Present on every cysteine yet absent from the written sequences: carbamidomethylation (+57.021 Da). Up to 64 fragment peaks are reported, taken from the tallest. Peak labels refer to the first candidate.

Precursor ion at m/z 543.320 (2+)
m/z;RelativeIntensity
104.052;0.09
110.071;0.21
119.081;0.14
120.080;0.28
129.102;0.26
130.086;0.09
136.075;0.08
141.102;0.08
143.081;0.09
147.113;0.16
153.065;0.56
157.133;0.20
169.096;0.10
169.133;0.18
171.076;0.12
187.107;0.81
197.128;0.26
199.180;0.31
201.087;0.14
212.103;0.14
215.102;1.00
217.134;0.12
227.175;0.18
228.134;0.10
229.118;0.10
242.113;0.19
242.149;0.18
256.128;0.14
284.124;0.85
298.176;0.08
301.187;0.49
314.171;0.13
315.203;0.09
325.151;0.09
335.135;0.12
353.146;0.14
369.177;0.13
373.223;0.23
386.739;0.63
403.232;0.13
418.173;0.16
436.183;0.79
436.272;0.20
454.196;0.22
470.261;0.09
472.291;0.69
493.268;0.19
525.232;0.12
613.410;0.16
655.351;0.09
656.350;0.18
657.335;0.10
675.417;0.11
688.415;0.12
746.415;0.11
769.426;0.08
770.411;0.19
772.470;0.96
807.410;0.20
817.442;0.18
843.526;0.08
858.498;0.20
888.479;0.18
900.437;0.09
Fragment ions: 147.113 (y1), 301.187 (y3), 675.417 (y6), 772.470 (y7), 386.739 (y7^2+), 436.272 (y8^2+), 215.102 (b2), 314.171 (b3), 129.102 (y1-H2O), 130.086 (y1-NH3), 187.107 (a2), 373.223 (internal PFK), 472.291 (internal VPFK), 120.080 (immonium F)
Best candidate: DVVPFKVPGK [0.99]
Calculated mass: 1084.6281 Da
Neutral mass: 1084.625 Da
Peptide ends: one end was not made by the enzyme
Stretches of unproven order: D1-V2, F5-V7, P8-G9

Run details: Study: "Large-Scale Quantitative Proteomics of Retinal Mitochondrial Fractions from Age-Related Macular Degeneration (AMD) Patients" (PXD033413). Taxonomy: Homo sapiens. Protease used: trypsin. Measurements were performed with Orbitrap Fusion Lumos as the instrument.